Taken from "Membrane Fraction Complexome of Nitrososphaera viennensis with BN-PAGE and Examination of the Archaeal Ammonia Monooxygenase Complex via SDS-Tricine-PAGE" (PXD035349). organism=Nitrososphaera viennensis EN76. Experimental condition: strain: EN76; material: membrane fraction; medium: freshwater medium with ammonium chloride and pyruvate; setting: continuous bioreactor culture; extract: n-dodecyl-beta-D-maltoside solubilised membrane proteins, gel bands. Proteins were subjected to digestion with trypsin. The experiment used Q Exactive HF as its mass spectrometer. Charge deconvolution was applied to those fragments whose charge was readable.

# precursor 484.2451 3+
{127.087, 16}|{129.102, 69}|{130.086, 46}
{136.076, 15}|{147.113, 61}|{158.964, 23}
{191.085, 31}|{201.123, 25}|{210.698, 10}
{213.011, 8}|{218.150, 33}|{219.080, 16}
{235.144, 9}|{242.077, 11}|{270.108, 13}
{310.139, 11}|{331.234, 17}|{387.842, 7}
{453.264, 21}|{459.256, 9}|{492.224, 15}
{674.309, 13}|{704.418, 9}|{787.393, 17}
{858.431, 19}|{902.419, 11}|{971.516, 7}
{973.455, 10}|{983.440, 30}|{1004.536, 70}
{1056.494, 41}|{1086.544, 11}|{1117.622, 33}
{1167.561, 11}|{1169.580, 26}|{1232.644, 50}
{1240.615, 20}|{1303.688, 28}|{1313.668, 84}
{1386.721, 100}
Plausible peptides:
- M(+15.99)ADISSIRDDIAK (99%)
Modified residues: oxidation on M1; Elemental formula: C59H103N17O23S; Monoisotopic mass: 1449.7133 Da; Error: +0.1 ppm; Taxon: Nitrososphaera viennensis; Neutral mass: 1449.713 Da; Residues whose order the peaks leave open: S6-D10
Marked peaks:
mz,ion
147.113,y1
218.150,y2
331.234,y3
459.256,y8++
1004.536,y9
1117.622,y10
1232.644,y11
1303.688,y12
219.080,b2
129.102,y1-H2O
130.086,y1-NH3
201.123,y2-NH3
270.108,b3-CH4SO
1056.494,b10-CH4SO
1169.580,b11-CH4SO
1240.615,b12-CH4SO
191.085,a2